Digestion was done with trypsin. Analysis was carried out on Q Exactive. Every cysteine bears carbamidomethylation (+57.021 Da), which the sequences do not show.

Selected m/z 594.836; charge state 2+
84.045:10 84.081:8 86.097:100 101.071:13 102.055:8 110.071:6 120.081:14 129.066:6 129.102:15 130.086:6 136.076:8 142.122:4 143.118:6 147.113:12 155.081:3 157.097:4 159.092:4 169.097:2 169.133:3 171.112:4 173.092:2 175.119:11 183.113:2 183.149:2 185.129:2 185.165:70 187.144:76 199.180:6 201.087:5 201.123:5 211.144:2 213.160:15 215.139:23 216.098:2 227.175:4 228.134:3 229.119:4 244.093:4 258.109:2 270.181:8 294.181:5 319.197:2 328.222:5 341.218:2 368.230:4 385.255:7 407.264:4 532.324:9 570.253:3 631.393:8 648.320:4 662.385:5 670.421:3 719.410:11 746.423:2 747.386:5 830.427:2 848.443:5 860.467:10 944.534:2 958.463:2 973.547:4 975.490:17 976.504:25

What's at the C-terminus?
Lysine, i.e. K.

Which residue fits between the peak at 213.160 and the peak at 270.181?
The match is glycine (G): gap 57.021, residue mass 57.021.

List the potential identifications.
LVGAEGPSALFK, 99%

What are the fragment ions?
147.113 (y1), 294.181 (y2), 407.264 (y3), 662.385 (y6), 719.410 (y7), 848.443 (y8), 976.504 (y10), 213.160 (b2), 270.181 (b3), 341.218 (b4), 129.102 (y1-H2O), 130.086 (y1-NH3), 185.165 (a2), 101.071 (GA-CO internal), 129.066 (GA internal), 155.081 (GP internal), 157.097 (VG internal), 173.092 (AE-CO internal), 185.129 (AL internal), 201.087 (AE internal), 228.134 (VGA internal), 258.109 (GAE internal), 84.045 (Imm-E-H2O), 84.081 (Imm-K-NH3), 86.097 (Imm-L/I), 102.055 (Imm-E), 120.081 (Imm-F)

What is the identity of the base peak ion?
For m/z 86.097, the assignment is Imm-L/I: the immonium ion of leucine or isoleucine.

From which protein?
Mitochondrial carrier protein (PANT1444_LOCUS14358, A0A7S0HS83), residues 67 to 78.

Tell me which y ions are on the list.
y1, y2, y3, y6, y7, y8 and y10.

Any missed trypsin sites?
Missed cleavages: none.